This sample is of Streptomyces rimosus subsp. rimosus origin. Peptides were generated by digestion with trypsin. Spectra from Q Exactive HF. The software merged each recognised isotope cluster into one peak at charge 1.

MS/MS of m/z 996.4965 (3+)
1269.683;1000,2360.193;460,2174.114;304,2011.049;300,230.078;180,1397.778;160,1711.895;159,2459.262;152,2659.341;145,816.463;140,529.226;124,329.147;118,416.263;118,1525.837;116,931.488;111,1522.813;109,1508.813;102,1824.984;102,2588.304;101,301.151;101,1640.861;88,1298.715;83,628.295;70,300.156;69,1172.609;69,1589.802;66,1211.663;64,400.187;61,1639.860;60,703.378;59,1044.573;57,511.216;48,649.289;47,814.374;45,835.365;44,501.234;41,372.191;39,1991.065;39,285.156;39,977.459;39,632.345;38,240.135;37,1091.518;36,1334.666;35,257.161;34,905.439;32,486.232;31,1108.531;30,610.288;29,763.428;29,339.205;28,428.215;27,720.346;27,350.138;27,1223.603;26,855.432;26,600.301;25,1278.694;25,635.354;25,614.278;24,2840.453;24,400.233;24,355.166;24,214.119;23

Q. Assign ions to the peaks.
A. y4 at 416.26, y7 +ATD at 703.38, y8 +L at 816.46, y9 +D at 931.49, y10 +I at 1044.57, y12 +PQ at 1269.68, y13 +K at 1397.78, y14 +Q at 1525.84, y14^2+ at 763.43, y15 +D at 1640.86, y16 +A at 1711.90, y17 +L at 1824.98, y19 +GE at 2011.05, y20 +Y at 2174.11, y21 +W at 2360.19, y22 +V at 2459.26, y23 +E at 2588.30, y24 +A at 2659.34, b3 +DGG at 230.08, b4 +V at 329.15, b5 +A at 400.19, b6 +E at 529.23, b7 +V at 628.30, b8 +W at 814.37, y14-17 at 1508.81, b6-18 at 511.22, b7-18 at 610.29, a4 at 301.15, a5 at 372.19, a6 at 501.23, a7 at 600.30, internal GGV at 214.12, internal QK at 257.16, internal GGVA at 285.16, internal VAE at 300.16, internal PQI at 339.21, internal YGE at 350.14, internal LADQ at 428.22

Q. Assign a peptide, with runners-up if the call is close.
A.
1) DGGVAEVWYGELADQKPQIDLATDAVAR	99%

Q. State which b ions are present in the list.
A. b3, b4, b5, b6, b7 and b8.

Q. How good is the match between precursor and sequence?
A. The m/z should be 996.4964 in theory, so the error is +0.1 ppm.

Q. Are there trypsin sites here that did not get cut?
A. No, none.

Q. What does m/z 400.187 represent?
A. The peak at m/z 400.187 is assigned to b5, which represents the first 5 residues (DGGVA), charge 1+.